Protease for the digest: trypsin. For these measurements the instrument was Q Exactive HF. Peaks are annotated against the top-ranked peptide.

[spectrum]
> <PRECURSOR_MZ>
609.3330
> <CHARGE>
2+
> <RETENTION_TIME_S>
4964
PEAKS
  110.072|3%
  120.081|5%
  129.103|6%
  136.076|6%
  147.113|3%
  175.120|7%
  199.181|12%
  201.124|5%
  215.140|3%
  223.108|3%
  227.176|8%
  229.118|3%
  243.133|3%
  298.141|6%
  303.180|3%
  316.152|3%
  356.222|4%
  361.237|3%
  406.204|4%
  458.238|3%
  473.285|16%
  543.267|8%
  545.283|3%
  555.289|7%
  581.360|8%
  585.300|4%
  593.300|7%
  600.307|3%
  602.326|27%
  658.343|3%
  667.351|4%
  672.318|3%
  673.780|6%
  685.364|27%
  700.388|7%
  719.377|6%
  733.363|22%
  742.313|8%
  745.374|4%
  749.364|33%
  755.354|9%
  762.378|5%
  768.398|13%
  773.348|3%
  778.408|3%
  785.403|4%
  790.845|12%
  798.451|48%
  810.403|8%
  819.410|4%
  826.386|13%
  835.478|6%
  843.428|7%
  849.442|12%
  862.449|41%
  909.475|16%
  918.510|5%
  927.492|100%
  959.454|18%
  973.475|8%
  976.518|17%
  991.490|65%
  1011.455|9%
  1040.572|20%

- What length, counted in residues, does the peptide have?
  Residues: 10.

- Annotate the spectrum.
  175.120 = y1 +R | 303.180 = y2 +Q | 473.285 = y4 +GI | 602.326 = y5 +E | 749.364 = y6 +M(ox) | 862.449 = y7 +L | 991.490 = y8 +E | 227.176 = b2 +LL | 356.222 = b3 +E | 585.300 = y5-NH3 | 685.364 = y6-CH4SO | 798.451 = y7-CH4SO | 927.492 = y8-CH4SO | 973.475 = y8-H2O | 1040.572 = y9-CH4SO | 199.181 = a2

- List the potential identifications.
    LLELM(ox)EGIQR (0.99)

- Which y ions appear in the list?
  y1, y2, y4, y5, y6, y7 and y8.

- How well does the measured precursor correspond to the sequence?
  Referenced to the computed m/z of 609.3316, the error is +2.4 ppm.